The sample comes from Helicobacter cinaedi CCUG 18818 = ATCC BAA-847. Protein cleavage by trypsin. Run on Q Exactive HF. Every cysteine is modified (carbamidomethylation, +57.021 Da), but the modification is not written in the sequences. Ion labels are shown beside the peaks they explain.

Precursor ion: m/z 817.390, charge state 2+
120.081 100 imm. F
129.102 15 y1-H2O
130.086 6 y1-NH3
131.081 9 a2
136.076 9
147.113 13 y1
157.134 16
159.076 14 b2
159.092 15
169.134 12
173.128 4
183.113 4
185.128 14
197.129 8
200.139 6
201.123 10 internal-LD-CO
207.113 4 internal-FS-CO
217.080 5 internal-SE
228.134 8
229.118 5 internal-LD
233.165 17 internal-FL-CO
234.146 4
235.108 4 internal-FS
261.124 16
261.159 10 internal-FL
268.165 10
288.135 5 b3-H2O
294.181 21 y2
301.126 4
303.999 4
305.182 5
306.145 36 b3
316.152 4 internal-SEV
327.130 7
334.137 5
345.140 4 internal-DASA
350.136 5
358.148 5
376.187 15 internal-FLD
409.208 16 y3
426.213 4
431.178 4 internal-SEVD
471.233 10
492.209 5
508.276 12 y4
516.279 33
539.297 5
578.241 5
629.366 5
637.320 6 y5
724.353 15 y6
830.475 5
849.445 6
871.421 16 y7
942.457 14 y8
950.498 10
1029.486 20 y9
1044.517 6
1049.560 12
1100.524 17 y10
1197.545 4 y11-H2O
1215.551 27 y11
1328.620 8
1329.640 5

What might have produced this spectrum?
SAFLDASAFSEVDFK (0.99)

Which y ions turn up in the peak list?
y1, y2, y3, y4, y5, y6, y7, y8, y9, y10 and y11.

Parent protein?
L-aspartate oxidase (nadB, A0AAI8MNY0), residues 287 to 301.

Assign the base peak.
Assignment for m/z 120.081: imm. F, i.e. the immonium ion of phenylalanine.

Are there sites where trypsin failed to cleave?
Count: 0.